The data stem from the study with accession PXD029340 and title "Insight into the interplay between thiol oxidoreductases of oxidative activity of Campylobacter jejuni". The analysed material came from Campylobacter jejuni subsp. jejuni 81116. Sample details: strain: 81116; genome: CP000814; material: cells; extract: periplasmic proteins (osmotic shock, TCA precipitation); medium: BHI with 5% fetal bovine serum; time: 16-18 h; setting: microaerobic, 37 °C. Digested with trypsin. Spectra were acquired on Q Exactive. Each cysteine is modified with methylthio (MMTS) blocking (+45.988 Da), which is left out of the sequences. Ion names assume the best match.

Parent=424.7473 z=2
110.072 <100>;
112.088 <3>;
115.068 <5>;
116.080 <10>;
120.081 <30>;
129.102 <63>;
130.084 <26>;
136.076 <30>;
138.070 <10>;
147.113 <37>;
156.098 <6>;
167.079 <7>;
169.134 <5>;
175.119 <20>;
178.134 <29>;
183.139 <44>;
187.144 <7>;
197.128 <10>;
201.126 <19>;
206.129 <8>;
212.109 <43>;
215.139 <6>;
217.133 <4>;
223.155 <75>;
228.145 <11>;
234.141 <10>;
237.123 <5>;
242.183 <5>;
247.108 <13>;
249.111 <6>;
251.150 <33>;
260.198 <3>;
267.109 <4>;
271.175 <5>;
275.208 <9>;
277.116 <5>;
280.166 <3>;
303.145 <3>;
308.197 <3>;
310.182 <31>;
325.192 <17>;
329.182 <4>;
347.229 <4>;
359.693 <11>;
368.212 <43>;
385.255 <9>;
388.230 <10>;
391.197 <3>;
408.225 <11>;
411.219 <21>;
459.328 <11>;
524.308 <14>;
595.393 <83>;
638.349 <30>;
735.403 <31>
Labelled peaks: y1 +K = 147.11, y2 +Y = 310.18, y3 +T = 411.22, y4 +L = 524.31, y5 +N = 638.35, y6 +P = 735.40, y6++ = 368.21, b3 +LPN = 325.19, y1-H2O = 129.10, y6-NH3++ = 359.69, internal NLT = 329.18, Y immonium = 136.08
Leading candidate: LPNLTYK, 99%
Chemical formula: C40H65N9O11; Error: -0.4 ppm; Cleavages seen: 6 of 6; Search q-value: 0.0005; Measured neutral mass: 847.480 Da